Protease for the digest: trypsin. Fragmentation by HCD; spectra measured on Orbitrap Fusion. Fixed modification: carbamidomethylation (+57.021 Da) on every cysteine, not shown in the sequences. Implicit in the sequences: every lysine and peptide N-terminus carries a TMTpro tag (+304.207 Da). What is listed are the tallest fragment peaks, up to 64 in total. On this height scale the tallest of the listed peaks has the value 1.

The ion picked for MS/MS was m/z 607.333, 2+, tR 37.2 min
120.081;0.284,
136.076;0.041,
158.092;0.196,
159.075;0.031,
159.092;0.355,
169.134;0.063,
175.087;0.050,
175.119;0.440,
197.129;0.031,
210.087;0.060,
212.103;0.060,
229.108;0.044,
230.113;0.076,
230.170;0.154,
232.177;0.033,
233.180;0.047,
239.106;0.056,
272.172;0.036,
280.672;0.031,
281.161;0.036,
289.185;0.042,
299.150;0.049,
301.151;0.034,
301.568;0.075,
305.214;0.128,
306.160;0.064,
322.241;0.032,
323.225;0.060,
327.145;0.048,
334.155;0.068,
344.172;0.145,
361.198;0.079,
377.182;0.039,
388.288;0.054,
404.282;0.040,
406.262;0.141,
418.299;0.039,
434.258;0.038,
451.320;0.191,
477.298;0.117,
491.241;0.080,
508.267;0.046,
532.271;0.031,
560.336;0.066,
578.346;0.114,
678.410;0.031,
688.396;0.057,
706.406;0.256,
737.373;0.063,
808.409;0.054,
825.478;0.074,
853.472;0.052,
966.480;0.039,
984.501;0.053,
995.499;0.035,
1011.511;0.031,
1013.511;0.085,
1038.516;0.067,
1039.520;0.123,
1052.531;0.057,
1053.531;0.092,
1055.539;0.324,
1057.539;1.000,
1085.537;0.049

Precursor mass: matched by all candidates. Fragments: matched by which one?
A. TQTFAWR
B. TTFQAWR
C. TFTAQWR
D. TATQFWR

D, which is TATQFWR. Counting the matched b and y ions gives 5 for A, 5 for B, 5 for C and 10 for D.

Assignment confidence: 90%
Assigned peaks:
* 175.119 = y1
* 159.092 = immonium W
* 120.081 = immonium F
* 706.406 = b4
* 158.092 = y1-NH3
* 344.172 = y2-NH3
* 406.262 = b1
* 305.214 = cleaved tag
* 477.298 = b2
* 578.346 = b3
* 491.241 = y3-NH3
* 361.198 = y2
* 825.478 = a5
* 560.336 = b3-H2O
* 737.373 = y5
* 688.396 = b4-H2O
* 808.409 = y6
* 853.472 = b5
* 508.267 = y3
* 377.182 = internal-TQF
* 301.151 = internal-ATQ
* 678.410 = a4